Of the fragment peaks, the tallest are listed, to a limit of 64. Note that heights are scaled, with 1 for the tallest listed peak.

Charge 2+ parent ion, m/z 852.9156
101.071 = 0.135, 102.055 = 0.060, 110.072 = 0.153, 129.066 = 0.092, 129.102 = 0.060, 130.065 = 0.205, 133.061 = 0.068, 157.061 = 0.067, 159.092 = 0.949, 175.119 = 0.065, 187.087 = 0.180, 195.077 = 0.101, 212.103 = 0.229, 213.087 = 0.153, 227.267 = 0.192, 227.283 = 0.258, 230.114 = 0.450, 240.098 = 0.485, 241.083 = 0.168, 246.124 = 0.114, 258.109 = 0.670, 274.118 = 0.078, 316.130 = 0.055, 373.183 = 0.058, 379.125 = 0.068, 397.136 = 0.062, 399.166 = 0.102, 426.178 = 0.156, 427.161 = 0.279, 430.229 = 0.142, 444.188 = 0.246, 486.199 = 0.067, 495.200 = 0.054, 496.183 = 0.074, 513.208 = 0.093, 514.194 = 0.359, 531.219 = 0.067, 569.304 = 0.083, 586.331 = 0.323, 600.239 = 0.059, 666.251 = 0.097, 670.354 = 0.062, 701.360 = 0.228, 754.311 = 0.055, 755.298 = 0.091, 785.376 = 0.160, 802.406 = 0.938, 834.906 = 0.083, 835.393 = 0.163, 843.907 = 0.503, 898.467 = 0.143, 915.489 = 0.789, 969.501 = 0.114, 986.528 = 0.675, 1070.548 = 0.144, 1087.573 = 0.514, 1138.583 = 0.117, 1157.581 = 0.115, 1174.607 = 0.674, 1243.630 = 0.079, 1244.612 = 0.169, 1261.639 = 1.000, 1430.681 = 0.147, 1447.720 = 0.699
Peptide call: QEWSSTAITDRPTVN
Certainty: almost certain, 99%
Elemental formula: C72H113N21O27
Precursor mass error: +3.0 ppm
Backbone bonds with an ion: 11 of 14
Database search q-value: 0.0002
Peptide ends: one end was not made by the enzyme
Peak assignments: 101.071 = a1, 102.055 = Imm-E, 133.061 = y1, 159.092 = Imm-W, 230.114 = a2, 240.098 = b2-H2O, 241.083 = b2-NH3, 246.124 = int. WS-CO, 258.109 = b2, 274.118 = int. WS, 316.130 = int. EW, 373.183 = int. TDR, 426.178 = b3-H2O, 427.161 = b3-NH3, 430.229 = y4, 444.188 = b3, 513.208 = b4-H2O, 514.194 = b4-NH3, 531.219 = b4, 569.304 = y5-NH3, 586.331 = y5, 600.239 = b5-H2O, 701.360 = y6, 785.376 = y7-NH3, 802.406 = y7, 843.907 = prec-H2O++, 898.467 = y8-NH3, 915.489 = y8, 969.501 = y9-NH3, 986.528 = y9, 1070.548 = y10-NH3, 1087.573 = y10, 1157.581 = y11-NH3, 1174.607 = y11, 1243.630 = y12-H2O, 1244.612 = y12-NH3, 1261.639 = y12, 1430.681 = y13-NH3, 1447.720 = y13

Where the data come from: For digestion, trypsin was used. The fragments were produced by HCD.